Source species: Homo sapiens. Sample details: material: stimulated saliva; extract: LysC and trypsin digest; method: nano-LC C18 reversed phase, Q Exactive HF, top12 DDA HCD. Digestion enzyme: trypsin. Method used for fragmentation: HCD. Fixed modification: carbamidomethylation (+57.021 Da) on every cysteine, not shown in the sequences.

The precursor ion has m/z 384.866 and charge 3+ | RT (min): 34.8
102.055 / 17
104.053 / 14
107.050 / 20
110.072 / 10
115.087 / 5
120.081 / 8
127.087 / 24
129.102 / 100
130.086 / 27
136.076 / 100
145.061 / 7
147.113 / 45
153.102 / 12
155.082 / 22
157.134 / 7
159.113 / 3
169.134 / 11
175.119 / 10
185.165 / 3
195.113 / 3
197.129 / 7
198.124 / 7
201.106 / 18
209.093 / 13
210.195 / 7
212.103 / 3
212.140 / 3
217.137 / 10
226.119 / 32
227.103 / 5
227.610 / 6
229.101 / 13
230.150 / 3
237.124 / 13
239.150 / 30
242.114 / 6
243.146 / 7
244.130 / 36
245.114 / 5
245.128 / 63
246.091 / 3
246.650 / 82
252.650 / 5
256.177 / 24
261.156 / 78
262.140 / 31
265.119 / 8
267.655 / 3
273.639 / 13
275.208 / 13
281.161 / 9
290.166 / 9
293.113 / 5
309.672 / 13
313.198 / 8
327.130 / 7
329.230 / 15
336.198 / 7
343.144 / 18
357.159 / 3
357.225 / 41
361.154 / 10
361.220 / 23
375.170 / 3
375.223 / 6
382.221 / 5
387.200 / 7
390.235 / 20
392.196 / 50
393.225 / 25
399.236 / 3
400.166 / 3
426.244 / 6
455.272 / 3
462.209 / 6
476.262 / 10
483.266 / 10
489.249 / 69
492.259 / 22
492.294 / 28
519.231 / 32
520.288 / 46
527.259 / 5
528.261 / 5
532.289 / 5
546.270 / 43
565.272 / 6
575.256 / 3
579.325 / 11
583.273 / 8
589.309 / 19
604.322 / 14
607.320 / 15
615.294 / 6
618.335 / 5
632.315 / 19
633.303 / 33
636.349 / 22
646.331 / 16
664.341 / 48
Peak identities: y1 147.113, y2 261.156, y3 392.196, y4 489.249, y4++ 245.128, y5 546.270, y5++ 273.639, y6 633.303, y9++ 527.259, b2 256.177, b3 357.225, b4 520.288, b5 607.320, b6 664.341, y1-H2O 129.102, y1-NH3 130.086, y2-H2O 243.146, y2-NH3 244.130, y3-NH3 375.170, y6-H2O 615.294, b2-NH3 239.150, b2-NH3++ 120.081, b5-H2O 589.309, b6-H2O 646.331, a3 329.230, a4 492.294, a5 579.325, a6 636.349, int GP-CO 127.087, int SG 145.061, int GP 155.082, int PM-CO 201.106, int PM 229.101, int TY-CO 237.124, int SGP 242.114, int MN 246.091, int TY 265.119, int PMN 343.144, int GPMN 400.166, imm M 104.053, imm Y 136.076
Ranked matches: {"VRTYSGPMNK": 0.99}
Modified residues: none
Chemical formula: C49H81N15O15S
Intensity explained: 64%
Cleavages seen: 9 of 9
Protein: Protein POF1B (POF1B, Q8WVV4)
Protein positions: 52-61